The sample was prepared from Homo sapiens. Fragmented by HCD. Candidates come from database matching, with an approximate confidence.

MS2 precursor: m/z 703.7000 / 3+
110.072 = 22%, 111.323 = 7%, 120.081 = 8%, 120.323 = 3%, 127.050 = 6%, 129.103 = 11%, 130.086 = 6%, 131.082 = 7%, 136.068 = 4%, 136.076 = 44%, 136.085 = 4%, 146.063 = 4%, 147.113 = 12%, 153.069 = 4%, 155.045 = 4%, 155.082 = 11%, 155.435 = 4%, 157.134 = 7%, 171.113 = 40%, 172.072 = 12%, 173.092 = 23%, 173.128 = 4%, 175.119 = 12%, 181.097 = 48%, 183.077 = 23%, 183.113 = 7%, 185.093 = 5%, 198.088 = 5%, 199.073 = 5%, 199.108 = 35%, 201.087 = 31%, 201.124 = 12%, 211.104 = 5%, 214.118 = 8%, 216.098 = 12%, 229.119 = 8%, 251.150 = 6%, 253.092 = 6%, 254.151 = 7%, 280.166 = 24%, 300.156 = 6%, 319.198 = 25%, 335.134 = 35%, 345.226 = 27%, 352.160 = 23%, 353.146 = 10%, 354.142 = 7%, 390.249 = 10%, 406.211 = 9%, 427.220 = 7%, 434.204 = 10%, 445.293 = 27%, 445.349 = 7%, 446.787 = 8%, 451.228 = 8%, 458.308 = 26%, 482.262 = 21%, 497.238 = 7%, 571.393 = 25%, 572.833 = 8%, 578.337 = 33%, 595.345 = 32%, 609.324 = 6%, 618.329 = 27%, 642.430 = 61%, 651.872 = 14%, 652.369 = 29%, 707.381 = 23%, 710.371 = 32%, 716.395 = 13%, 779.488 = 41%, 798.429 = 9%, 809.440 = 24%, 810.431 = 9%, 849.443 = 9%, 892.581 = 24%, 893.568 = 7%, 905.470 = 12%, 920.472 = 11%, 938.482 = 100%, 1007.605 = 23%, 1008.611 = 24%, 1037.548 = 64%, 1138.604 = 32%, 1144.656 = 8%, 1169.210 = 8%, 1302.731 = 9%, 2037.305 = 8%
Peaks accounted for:
175.119: y1
345.226: y3
458.308: y4
571.393: y5
642.430: y6
779.488: y7
390.249: y7²⁺
892.581: y8
446.787: y8²⁺
1007.605: y9
1144.656: y10
572.833: y10²⁺
1302.731: y12
651.872: y12²⁺
716.395: y13²⁺
905.470: y16²⁺
201.087: b2
300.156: b3
707.381: y13-H2O²⁺
183.077: b2-H2O
497.238: b5-H2O
173.092: a2
354.142: int THD
110.072: imm. H
136.076: imm. Y
1008.611: y9+i
Proposed sequence: EAVNTYEGTHDIHALILGR
How sure: 90%
Could also be: nothing close
Mods: none
Calculated monoisotopic mass: 2108.0651 Da
Error: +6.2 ppm
Matched intensity: 35%
Backbone bonds with an ion: 13 of 18
Source protein: Glutaryl-CoA dehydrogenase, mitochondrial (GCDH, Q92947)
Protein positions: 408-426
Precursor neutral mass: 2108.078 Da
Residues whose order the peaks leave open: E1-A2, N4-Y6, G8-T9, L17-G18